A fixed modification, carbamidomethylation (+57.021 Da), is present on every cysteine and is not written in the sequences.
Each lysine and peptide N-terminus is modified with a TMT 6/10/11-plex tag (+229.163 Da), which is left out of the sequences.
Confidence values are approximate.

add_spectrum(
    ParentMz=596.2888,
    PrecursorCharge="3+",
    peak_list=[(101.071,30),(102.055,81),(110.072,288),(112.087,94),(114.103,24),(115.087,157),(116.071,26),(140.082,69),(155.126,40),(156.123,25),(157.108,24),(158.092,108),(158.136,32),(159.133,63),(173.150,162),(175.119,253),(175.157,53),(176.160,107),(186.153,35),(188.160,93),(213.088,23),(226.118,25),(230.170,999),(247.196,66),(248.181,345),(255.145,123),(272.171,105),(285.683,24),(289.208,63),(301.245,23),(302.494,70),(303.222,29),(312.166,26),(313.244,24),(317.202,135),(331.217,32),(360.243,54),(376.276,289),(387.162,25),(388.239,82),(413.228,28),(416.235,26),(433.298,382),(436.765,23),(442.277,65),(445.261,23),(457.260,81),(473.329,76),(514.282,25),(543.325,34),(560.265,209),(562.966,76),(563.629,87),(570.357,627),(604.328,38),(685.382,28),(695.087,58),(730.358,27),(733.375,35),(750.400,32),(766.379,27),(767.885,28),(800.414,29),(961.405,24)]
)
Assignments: 376.276 = y(1) +K, 433.298 = y(2) +G, 570.357 = y(3) +H, 285.683 = y(3)++, 685.382 = y(4) +D, 800.414 = y(5) +D, 317.202 = b(1) +S, 388.239 = b(2) +A, 457.260 = b(3)-H3PO4, 604.328 = b(4)-H3PO4, 733.375 = b(5)-H3PO4, 560.265 = b(8)-H3PO4++, 289.208 = a(1), 360.243 = a(2), 563.629 = parent-H3PO4+++, 387.162 = int. RDD, 102.055 = Imm-E, 110.072 = Imm-H, 112.087 = Imm-R-NH3, 230.170 = tag ion
Best match: SAS(+79.97)FERDDHGK (very strong)
Calculated monoisotopic mass: 1785.8453 Da; Precursor mass error: -0.4 ppm; Backbone bonds with an ion: 7 of 10; Protein: Transcription factor HIVEP3 (HIVEP3, Q5T1R4); Residues: 946-956; Precursor neutral mass: 1785.845 Da; Residues the ladder does not order: S3-R6

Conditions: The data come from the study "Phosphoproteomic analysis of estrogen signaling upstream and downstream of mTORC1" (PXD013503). The sample originates from Homo sapiens. Conditions of this sample: strain: MCF-7; material: cells; mixed conditions: estrogen; estrogen plus rapamycin. Acquisition was done on Q Exactive.